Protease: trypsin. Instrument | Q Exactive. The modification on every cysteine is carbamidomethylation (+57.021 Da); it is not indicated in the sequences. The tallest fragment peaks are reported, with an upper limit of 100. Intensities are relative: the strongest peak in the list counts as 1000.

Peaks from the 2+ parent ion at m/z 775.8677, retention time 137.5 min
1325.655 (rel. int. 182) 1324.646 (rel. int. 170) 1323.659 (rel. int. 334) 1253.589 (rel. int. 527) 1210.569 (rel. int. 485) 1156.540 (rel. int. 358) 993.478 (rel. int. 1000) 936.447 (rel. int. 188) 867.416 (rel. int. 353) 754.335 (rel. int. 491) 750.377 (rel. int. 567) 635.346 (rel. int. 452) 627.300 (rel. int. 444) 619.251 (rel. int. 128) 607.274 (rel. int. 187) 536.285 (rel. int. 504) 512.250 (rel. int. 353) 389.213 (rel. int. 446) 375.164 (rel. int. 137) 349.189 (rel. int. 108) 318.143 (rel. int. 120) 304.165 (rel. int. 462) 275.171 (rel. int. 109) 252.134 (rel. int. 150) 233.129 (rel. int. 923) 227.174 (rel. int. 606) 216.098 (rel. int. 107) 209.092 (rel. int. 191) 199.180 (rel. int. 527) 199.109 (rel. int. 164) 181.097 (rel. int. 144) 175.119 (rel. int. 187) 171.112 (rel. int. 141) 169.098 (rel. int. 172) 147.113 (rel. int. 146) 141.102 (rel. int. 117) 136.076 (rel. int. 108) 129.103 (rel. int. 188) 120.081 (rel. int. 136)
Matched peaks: 147.113 = y1; 275.171 = y2; 389.213 = y3; 536.285 = y4; 635.346 = y5; 750.377 = y6; 936.447 = y7; 993.478 = y8; 1156.540 = y9; 1253.589 = y10; 627.300 = y10^2+; 129.103 = y1-18; 209.092 = b2-18; 199.109 = a2; 141.102 = PA-28 internal; 169.098 = PA internal; 318.143 = PYG internal; 619.251 = PYGWD internal; 120.081 = imm F; 136.076 = imm Y
Proposed sequence: EPAPYGWDVFNQK
Conf.: very strong
Molecular formula: C73H99N17O21
Monoisotopic mass: 1549.7201 Da
Error: +0.5 ppm
Share of listed intensity explained: 50%
Cleavages seen: 10 of 12
Precursor neutral mass: 1549.721 Da